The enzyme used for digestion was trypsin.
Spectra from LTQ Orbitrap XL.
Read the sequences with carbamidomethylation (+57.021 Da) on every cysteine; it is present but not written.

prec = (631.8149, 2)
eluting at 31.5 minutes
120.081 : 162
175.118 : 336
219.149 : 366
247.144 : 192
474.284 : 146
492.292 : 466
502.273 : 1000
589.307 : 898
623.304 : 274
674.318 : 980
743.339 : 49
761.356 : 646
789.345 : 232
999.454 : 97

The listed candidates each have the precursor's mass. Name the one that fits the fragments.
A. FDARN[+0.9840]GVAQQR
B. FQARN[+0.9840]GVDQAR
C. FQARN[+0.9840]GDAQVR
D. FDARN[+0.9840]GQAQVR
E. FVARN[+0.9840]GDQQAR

Chosen: E (FVARN[+0.9840]GDQQAR).

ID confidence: 99%
Matched peaks: 175.118 (y1), 502.273 (y4), 674.318 (y6), 789.345 (y7), 247.144 (b2), 474.284 (b4), 589.307 (b5), 761.356 (b7), 743.339 (b7-H2O), 999.454 (b9-H2O), 219.149 (a2), 623.304 (prec-NH3 2+), 120.081 (immonium F)